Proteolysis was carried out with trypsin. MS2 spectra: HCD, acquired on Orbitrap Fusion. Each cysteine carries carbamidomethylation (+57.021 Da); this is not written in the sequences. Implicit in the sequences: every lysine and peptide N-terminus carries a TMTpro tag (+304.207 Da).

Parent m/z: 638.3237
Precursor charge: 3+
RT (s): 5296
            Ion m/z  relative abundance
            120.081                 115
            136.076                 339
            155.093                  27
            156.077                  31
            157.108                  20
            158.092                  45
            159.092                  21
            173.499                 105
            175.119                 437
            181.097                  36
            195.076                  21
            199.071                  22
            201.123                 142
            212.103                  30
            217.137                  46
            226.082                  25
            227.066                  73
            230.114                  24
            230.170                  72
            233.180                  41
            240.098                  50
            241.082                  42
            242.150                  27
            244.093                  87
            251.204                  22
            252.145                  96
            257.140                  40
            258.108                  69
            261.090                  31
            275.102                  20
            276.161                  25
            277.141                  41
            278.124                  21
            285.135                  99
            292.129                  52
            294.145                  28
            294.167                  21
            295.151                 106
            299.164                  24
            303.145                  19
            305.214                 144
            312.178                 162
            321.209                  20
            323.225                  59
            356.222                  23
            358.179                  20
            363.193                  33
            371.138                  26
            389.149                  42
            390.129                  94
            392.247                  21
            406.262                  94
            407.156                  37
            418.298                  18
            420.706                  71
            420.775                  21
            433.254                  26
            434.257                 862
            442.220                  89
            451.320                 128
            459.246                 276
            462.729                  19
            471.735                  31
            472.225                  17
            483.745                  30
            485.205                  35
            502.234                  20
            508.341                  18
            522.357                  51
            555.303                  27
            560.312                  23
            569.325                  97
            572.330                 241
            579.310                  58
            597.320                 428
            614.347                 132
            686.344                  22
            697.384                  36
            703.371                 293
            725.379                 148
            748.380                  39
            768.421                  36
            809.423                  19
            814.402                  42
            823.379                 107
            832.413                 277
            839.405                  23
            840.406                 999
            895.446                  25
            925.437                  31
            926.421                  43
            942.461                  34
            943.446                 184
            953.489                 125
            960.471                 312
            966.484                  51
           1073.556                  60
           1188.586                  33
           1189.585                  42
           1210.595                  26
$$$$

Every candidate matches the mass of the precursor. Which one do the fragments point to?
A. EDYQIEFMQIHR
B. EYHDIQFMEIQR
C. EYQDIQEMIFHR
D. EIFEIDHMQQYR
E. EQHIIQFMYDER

C

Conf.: 0.99
Fragment annotation:
mz,ion
120.081,immonium F
136.076,immonium Y
157.108,y1-H2O
158.092,y1-NH3
175.119,y1
230.114,int(QE-CO)
240.098,int(QE-H2O)
242.150,int(IQ)
244.093,int(QD)
257.140,int(FH-CO)
258.108,int(QE)
261.090,int(EM)
285.135,int(FH)
292.129,int(YQ)
294.167,y2-H2O
295.151,y2-NH3
305.214,whole tag
312.178,y2
371.138,int(QEM-H2O)
389.149,int(QEM)
406.262,a1
407.156,int(YQD)
434.257,b1
442.220,y3-NH3
459.246,y3
471.735,y7-H2O^2
472.225,y7-NH3^2
502.234,int(IQEM)
555.303,y4-NH3
569.325,a2
572.330,y4
579.310,b2-H2O
597.320,b2
686.344,y5-NH3
697.384,a3
703.371,y5
725.379,b3
814.402,y6-H2O
823.379,b4-NH3
832.413,y6
840.406,b4
942.461,y7-H2O
943.446,y7-NH3
953.489,b5
960.471,y7
1073.556,y8
1188.586,y9
1189.585,y9 isotope
1210.595,b7